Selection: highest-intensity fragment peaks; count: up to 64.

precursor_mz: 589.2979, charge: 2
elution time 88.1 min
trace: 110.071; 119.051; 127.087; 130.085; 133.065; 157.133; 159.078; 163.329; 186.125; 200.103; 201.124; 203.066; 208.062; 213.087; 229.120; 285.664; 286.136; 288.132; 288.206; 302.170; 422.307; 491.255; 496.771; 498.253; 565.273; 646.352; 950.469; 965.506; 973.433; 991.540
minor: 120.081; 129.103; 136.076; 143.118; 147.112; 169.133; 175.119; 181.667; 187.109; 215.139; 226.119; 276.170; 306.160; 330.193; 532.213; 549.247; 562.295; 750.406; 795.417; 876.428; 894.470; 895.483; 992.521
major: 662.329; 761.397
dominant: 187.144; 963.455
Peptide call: TLSDVLNEMR
Conf.: very strong
Chemical formula: C48H84N14O18S | Explained intensity: 60% | Cleavages seen: 7 of 9 | Stretches of unproven order: T1-L2, N7-E8
Peak annotations: y_1 at 175.12, a_2 at 187.14, internal LS at 201.12, internal SD at 203.07, b_2 at 215.14, b_3 at 302.17, y_2 at 306.16, b_5-H2O at 498.25, y_4-NH3 at 532.21, y_4 at 549.25, y_5 at 662.33, y_6 at 761.40, y_7 at 876.43, y_8 at 963.46

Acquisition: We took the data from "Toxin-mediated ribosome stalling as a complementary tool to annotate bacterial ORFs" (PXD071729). In terms of species, the sample is from Mycobacterium tuberculosis H37Rv. Proteins were subjected to digestion with trypsin. Measured on Orbitrap Eclipse.